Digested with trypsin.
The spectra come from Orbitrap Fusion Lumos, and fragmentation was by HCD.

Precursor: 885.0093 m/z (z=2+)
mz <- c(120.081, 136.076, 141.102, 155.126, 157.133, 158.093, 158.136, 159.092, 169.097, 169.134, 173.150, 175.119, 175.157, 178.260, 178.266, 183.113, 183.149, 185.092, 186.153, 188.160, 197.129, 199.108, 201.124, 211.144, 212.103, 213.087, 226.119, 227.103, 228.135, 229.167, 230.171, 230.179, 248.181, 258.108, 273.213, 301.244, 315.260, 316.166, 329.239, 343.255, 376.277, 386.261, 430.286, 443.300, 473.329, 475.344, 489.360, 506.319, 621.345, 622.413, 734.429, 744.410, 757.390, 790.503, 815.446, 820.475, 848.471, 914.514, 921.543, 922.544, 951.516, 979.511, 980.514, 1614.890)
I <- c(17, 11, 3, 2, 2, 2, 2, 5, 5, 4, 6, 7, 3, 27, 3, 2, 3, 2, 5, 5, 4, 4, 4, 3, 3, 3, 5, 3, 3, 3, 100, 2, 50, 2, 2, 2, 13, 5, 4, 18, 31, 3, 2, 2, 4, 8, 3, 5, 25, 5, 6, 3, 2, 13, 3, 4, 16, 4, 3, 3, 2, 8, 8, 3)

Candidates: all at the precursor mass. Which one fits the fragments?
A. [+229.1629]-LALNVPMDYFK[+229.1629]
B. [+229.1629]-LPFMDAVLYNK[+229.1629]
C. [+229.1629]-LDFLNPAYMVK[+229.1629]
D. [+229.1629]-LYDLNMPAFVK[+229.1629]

Chosen: D ([+229.1629]-LYDLNMPAFVK[+229.1629]). b and y ions with a match: 2 for A, 2 for B, 3 for C and 11 for D.

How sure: 99%
Peak identities:
120.081  immonium F
136.076  immonium Y
230.171  intact tag
315.260  a1
316.166  PAF internal
343.255  b1
376.277  y1
475.344  y2
506.319  b2
621.345  b3
622.413  y3
734.429  b4
790.503  y5
820.475  a5
848.471  b5
921.543  y6
922.544  y6 isotope
951.516  a6
979.511  b6
980.514  b6 isotope